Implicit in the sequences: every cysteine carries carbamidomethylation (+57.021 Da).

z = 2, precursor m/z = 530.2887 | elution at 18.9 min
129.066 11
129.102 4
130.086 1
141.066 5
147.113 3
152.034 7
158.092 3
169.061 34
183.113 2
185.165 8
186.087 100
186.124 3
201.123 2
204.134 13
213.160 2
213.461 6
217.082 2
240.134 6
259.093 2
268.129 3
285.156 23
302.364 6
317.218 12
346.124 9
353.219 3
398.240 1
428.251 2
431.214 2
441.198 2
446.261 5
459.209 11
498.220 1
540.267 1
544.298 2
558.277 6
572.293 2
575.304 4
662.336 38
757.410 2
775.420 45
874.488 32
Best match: GQVISEEIGK 0.99
Molecular formula: C45H78N12O17; Theoretical neutral mass: 1058.5608 Da; Intensity explained: 87%; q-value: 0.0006; Measured neutral mass: 1058.563 Da; Order not fixed by the main ion series: G1-Q2
Assignments: 129.102 y1-H2O, 130.086 y1-NH3, 147.113 y1, 158.092 a2, 169.061 b2-NH3, 183.113 int. IS-H2O, 185.165 int. VI-CO, 186.087 b2, 186.124 y2-H2O, 201.123 int. IS, 204.134 y2, 213.160 int. VI, 217.082 int. SE, 259.093 int. EE, 268.129 b3-NH3, 285.156 b3, 317.218 y3, 346.124 int. SEE, 398.240 b4, 428.251 y4-H2O, 446.261 y4, 459.209 int. ISEE, 558.277 y5-NH3, 575.304 y5, 662.336 y6, 757.410 y7-H2O, 775.420 y7, 874.488 y8

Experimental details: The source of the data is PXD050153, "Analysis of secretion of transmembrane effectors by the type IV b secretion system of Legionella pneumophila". The sample derives from Legionella pneumophila. Enzyme: trypsin. Note that the data were acquired on Q Exactive with HCD fragmentation.